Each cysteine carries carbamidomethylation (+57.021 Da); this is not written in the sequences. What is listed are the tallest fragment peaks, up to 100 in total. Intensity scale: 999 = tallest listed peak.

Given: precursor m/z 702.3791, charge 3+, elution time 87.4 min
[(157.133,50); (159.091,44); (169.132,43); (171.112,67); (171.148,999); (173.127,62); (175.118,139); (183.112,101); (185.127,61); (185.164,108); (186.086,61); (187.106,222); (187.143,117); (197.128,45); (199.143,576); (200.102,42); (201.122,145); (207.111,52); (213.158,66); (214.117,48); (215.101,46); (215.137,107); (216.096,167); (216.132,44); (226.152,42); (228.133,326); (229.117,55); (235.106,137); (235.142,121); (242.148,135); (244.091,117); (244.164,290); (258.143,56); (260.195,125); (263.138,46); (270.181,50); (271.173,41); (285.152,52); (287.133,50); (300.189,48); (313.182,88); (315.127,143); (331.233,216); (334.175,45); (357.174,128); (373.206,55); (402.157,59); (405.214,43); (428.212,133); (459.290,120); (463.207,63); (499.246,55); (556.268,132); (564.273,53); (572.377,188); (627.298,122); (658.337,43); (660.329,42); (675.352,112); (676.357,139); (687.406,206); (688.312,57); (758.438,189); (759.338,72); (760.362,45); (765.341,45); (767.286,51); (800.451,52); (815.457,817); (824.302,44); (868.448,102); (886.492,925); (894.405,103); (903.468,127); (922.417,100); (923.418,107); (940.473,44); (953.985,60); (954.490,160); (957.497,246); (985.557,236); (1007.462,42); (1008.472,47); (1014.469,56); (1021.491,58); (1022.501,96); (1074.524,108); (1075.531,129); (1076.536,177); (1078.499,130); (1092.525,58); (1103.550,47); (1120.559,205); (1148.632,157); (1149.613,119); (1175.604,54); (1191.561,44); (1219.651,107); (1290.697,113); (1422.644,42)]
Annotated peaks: 260.195: y2 | 331.233: y3 | 459.290: y4 | 572.377: y5 | 687.406: y6 | 758.438: y7 | 815.457: y8 | 886.492: y9 | 985.557: y10 | 1148.632: y11 | 1219.651: y12 | 1290.697: y13 | 903.468: y18 2+ | 953.985: y19 2+ | 199.143: b2 | 300.189: b3 | 957.497: b10 | 1120.559: b11 | 868.448: b9-H2O | 940.473: b10-NH3 | 171.148: a2 | 157.133: int(AL-CO) | 171.112: int(VA) | 173.127: int(VT-CO) | 183.112: int(VT-H2O) | 185.127: int(AL) | 186.086: int(NA) | 200.102: int(QA) | 201.122: int(VT) | 207.111: int(AY-CO) | 216.096: int(TN) | 216.132: int(SK) | 228.133: int(VAG) | 229.117: int(DL) | 235.106: int(AY) | 235.142: int(YV-CO) | 242.148: int(LQ) | 244.091: int(GAD) | 263.138: int(YV) | 271.173: int(KAA) | 287.133: int(TNA) | 315.127: int(AGAD) | 334.175: int(AYV) | 357.174: int(DLQ) | 402.157: int(TNAD) | 405.214: int(AAYV) | 428.212: int(ADLQ)
Top hit: VVTNADSKAAYVAGADLQALK
Assignment confidence: 0.99
Mods: none
Monoisotopic mass: 2104.1164 Da
Precursor error: -0.5 ppm
Explained intensity: 65%
Bonds covered: 14 of 20
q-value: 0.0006

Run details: Protein digestion was performed with trypsin. Instrument and fragmentation method: Q Exactive, HCD.